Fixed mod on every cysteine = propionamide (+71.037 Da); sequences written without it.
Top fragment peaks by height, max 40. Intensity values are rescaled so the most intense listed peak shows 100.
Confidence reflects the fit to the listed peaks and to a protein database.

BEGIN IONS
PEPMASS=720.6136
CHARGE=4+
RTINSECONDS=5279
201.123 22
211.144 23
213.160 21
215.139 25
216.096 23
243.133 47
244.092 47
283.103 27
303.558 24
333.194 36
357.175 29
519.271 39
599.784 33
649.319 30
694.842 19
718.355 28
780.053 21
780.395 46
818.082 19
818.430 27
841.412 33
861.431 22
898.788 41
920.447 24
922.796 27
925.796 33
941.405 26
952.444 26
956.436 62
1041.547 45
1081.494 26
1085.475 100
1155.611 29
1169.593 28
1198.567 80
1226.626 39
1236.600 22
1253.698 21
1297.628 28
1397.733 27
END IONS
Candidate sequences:
1. NANELSVLRDEVLEVLEDGHQWWK, 90%
Modifications: none | Elemental formula: C128H195N35O41 | Monoisotopic mass: 2878.4250 Da | Precursor mass error: +0.1 ppm | Cleavages seen: 9 of 23 | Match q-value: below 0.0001 | From protein: Epidermal growth factor receptor kinase substrate 8-like protein 2 (EPS8L2, G5E5T1) | Position in protein: 645-668 | Species: Bos taurus | Neutral mass: 2878.425 Da | Residues the ladder does not order: N1-A2, N3-L5, S6-E14, G19-Q21, W23-K24
Fragment annotation: y8 (1085.475) | y9 (1198.567) | y7 (956.436) | EL internal (243.133) | NE internal (244.092) | y22(3+) (898.788) | y3 (519.271) | y2 (333.194) | y6 (841.412) | y9(2+) (599.784) | y10(2+) (649.319) | NEL internal (357.175) | y19(2+) (1169.593) | y10 (1297.628) | b3-NH3 (283.103) | EL-CO internal (215.139) | NE-CO internal (216.096) | LS internal (201.123) | VL internal (213.160)

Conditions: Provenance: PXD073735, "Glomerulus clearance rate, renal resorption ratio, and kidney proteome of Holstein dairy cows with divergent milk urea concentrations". Species of origin: Bos taurus. The sample: strain: German Holstein; material: kidney cortex and medulla; medium: total mixed ration, 15% crude protein. The protease here was trypsin. Measured on Q Exactive HF.